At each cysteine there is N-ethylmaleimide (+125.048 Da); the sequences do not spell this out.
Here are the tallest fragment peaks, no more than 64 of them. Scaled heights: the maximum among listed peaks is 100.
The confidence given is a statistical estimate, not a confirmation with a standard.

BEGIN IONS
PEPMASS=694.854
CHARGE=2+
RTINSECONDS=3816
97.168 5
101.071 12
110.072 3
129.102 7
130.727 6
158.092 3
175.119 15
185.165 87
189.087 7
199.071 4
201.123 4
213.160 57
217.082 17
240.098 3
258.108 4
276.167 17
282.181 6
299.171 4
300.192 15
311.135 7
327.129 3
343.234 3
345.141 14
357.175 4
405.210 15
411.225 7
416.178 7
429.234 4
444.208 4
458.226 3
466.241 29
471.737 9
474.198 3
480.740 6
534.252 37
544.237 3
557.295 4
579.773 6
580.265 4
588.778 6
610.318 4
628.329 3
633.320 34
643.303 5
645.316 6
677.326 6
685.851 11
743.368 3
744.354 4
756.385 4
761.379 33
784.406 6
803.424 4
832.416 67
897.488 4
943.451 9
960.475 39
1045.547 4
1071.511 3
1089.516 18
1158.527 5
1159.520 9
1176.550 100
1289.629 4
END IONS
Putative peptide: VLSEQAQVEETR
How sure: high, 99%
Mods: none | Monoisotopic mass: 1387.6943 Da | Intensity explained: 87% | Organism: Drosophila melanogaster | Stretches of unproven order: none
Fragment assignments:
* 175.119 = y(1)
* 276.167 = y(2)
* 405.210 = y(3)
* 534.252 = y(4)
* 633.320 = y(5)
* 761.379 = y(6)
* 832.416 = y(7)
* 960.475 = y(8)
* 480.740 = y(8)^2
* 1089.516 = y(9)
* 1176.550 = y(10)
* 588.778 = y(10)^2
* 1289.629 = y(11)
* 645.316 = y(11)^2
* 213.160 = b(2)
* 300.192 = b(3)
* 429.234 = b(4)
* 557.295 = b(5)
* 628.329 = b(6)
* 756.385 = b(7)
* 158.092 = y(1)-17
* 743.368 = y(6)-18
* 744.354 = y(6)-17
* 943.451 = y(8)-17
* 471.737 = y(8)-18^2
* 1071.511 = y(9)-18
* 1159.520 = y(10)-17
* 579.773 = y(10)-18^2
* 580.265 = y(10)-17^2
* 282.181 = b(3)-18
* 411.225 = b(4)-18
* 610.318 = b(6)-18
* 185.165 = a(2)
* 685.851 = prec-18^2
* 189.087 = internal SE-28
* 199.071 = internal SE-18
* 201.123 = internal LS
* 217.082 = internal SE
* 240.098 = internal EQ-18
* 258.108 = internal EQ
* 299.171 = internal AQV
* 327.129 = internal SEQ-18
* 345.141 = internal SEQ
* 357.175 = internal QVE
* 416.178 = internal SEQA
* 458.226 = internal LSEQ
* 101.071 = immonium Q

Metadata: Taxon: Drosophila melanogaster. Experimental condition: strain: S2R+; material: cells; genotype: control knockdown (lacZ dsRNA). Cleaved with trypsin. Mass spectrometer: Q Exactive Plus. Fragmentation method: HCD.